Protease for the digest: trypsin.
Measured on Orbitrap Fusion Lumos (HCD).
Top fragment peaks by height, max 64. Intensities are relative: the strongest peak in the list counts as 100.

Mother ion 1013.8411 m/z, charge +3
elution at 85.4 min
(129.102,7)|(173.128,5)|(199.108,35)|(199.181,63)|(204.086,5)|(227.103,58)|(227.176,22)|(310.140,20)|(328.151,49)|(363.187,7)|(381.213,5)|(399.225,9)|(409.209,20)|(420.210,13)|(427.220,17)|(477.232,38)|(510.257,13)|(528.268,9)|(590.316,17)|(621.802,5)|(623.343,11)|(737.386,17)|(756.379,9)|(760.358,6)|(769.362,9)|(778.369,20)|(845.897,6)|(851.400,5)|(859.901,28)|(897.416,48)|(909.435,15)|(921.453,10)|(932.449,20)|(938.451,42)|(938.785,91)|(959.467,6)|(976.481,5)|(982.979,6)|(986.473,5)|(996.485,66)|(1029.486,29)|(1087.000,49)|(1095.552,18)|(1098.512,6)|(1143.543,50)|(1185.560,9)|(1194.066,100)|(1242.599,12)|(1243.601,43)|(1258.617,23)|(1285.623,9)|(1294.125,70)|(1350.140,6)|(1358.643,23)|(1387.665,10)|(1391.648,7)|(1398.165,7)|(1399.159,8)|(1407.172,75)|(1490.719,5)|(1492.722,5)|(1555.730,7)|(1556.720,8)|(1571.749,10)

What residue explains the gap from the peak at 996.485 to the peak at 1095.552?
The match is valine (V): gap 99.067, residue mass 99.068.

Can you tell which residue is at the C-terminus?
Lysine [K].

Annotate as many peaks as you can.
* 363.19 = y3 +SEK
* 420.21 = y4 +G
* 477.23 = y5 +G
* 590.32 = y6 +L
* 737.39 = y7 +F
* 897.42 = y8 +C[Carbamidomethyl]
* 996.49 = y9 +V
* 1095.55 = y10 +V
* 1258.62 = y11 +Y
* 1387.67 = y12 +E
* 1571.75 = y14 +PS
* 921.45 = y16(2+) +RN
* 1029.49 = y18(2+) +SE
* 1087.00 = y19(2+) +D
* 1143.54 = y20(2+) +I
* 1194.07 = y21(2+) +T
* 1243.60 = y22(2+) +V
* 1294.13 = y23(2+) +T
* 1358.64 = y24(2+) +E
* 1407.17 = y25(2+) +P
* 938.45 = y25(3+)
* 227.18 = b2 +LL
* 129.10 = y1-H2O
* 1185.56 = y21-NH3(2+)
* 1285.62 = y23-NH3(2+)
* 1350.14 = y24-NH3(2+)
* 1398.17 = y25-H2O(2+)
* 199.18 = a2
* 199.11 = PE-CO internal
* 227.10 = PE internal
* 310.14 = PET-H2O internal
* 328.15 = PET internal
* 427.22 = PETV internal
* 528.27 = PETVT internal
* 938.79 = y25(3+) iso1

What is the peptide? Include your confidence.
1. LLPETVTIDSERNPSEYVVC[Carbamidomethyl]FLGGSEK, probability 99%